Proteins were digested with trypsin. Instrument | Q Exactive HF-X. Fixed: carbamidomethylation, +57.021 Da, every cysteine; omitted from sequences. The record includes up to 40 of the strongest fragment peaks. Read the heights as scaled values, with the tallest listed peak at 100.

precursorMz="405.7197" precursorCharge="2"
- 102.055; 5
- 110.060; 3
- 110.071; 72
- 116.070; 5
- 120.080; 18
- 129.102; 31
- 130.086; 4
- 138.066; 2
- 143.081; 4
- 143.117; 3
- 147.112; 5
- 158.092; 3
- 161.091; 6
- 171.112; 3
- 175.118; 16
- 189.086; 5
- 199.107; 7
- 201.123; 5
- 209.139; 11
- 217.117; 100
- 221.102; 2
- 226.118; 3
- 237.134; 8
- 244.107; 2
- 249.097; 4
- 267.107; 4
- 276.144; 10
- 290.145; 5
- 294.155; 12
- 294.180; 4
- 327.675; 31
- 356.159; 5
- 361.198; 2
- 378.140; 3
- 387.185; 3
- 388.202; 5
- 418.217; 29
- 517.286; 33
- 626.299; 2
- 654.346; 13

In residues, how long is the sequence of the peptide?
7 amino acid residues.

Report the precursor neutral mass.
By the relation M = (m/z − 1.00728) × 2, M is 809.425 Da.

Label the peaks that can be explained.
175.118 y1
361.198 y2
418.217 y3
517.286 y4
654.346 y5
327.675 y5 2+
294.155 b3
158.092 y1-NH3
276.144 b3-H2O
129.102 a2
209.139 VH-CO internal
237.134 VH internal
244.107 GW internal
110.071 immonium H

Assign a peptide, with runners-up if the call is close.
GVHVGWR (confidence 0.90)